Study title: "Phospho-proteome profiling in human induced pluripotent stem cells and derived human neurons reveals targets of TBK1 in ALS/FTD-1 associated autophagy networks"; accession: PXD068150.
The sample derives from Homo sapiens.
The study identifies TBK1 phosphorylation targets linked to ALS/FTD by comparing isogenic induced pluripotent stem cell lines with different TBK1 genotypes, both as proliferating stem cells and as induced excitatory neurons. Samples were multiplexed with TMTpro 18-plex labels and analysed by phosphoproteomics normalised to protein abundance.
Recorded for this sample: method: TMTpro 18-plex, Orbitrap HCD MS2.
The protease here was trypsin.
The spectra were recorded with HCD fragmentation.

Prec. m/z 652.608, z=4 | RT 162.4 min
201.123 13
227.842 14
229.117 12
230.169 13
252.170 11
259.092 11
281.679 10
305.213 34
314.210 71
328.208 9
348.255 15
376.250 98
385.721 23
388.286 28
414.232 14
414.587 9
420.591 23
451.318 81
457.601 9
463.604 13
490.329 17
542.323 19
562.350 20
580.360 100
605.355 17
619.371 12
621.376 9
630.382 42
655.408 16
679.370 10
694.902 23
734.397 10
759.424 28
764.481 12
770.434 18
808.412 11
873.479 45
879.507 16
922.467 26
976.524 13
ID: [TMTpro]-APS[Phospho]IDGK[TMTpro]EELDLAEK[TMTpro] - 0.99
PTMs: a TMTpro tag on the N-terminus, phosphorylation on S3, a TMTpro tag on K7 and a TMTpro tag on K15
Matched intensity: 73%
Peak identities: y2 (580.360) | b1 (376.250) | y1 (451.318) | b11-H3PO4(2+) (873.479) | b7-H3PO4(2+) (630.382) | whole tag (305.213) | b9-H3PO4(2+) (759.424) | b11(2+) (922.467) | b8-H3PO4(2+) (694.902) | y2-H2O (562.350) | b3-H3PO4 (542.323) | b5-H3PO4 (770.434) | int GK[TMTpro] (490.329) | int DGK[TMTpro] (605.355) | y5 (879.507) | b4-H3PO4 (655.408) | a1 (348.255) | int ID-CO (201.123) | y4 (764.481) | int ID (229.117) | int GK[TMTpro]E (619.371) | int EE (259.092) | b9(2+) (808.412) | y2-H2O(2+) (281.679) | int DGK[TMTpro]E (734.397) | b7(2+) (679.370)